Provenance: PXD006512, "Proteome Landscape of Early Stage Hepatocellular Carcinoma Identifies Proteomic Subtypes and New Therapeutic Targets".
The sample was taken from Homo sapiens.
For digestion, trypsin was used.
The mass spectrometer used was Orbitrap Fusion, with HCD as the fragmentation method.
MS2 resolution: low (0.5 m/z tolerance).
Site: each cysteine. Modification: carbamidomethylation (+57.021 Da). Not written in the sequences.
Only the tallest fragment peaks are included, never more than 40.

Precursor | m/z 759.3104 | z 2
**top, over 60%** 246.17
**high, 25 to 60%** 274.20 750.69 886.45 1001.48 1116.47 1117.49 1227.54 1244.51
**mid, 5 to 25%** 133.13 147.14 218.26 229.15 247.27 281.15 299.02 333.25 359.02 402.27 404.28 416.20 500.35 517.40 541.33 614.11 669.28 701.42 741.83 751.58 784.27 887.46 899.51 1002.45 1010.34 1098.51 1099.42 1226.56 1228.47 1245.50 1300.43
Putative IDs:
1) CLQDN[+0.9840]GQCHADAK (0.95)
Theoretical neutral mass: 1516.6035 Da
Precursor error: +1.8 ppm
Explained intensity: 81%
Protein match: Stabilin-2 (STAB2, Q8WWQ8)
Protein positions: 2174-2186
Organism: Homo sapiens
Peak assignments:
y(1) 147.14
y(2) 218.26
y(3) 333.25
y(4) 404.28
y(5) 541.33
y(6) 701.42
y(8) 886.45
y(9) 1001.48
y(10) 1116.47
y(11) 1244.51
b(2) 274.20
b(3) 402.27
b(4) 517.40
b(11) 1300.43
y(10)-H2O 1098.51
y(11)-H2O 1226.56
y(11)-NH3 1227.54
b(4)-NH3 500.35
a(1) 133.13
a(2) 246.17
p-H2O²⁺ 750.69
y(8) M+1 887.46
y(9) M+1 1002.45
y(10)-H2O M+1 1099.42
y(10) M+1 1117.49
y(11)-NH3 M+1 1228.47
y(11) M+1 1245.50